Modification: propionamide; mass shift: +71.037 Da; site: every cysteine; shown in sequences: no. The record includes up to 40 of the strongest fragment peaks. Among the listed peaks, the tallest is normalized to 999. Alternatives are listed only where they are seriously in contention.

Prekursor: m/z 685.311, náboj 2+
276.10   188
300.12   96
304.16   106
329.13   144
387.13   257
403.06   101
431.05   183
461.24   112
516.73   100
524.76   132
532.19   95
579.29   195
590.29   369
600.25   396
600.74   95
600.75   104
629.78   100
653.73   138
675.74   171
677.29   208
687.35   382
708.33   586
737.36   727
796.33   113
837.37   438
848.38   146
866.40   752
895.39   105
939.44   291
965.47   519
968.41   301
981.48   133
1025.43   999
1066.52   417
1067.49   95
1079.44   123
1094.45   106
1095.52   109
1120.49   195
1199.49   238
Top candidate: ECTVEFEGQTR (firm)
Mods: only the fixed ones
Share of listed intensity explained: 36%
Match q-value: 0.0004
Taxon: Homo sapiens
Fragment annotation:
a2 276.10
b3-H2O 387.13
y4 461.24
y9-H2O++ 524.76
y5 590.29
y6 737.36
y7 866.40
y8 965.47
y9 1066.52
b9 1094.45
Probable co-eluting peptide: ATCGMEEEQFR [z=2] - y4 579.29, y5 708.33, y6 837.37, y7 968.41, y8 1025.43, y9 1199.49

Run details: The sample comes from Homo sapiens. Sample details: material: cerebral cortex; clinical group: chronic traumatic encephalopathy; extract: sarkosyl-insoluble fraction. Digestion: trypsin. Instrument used: timsTOF Pro.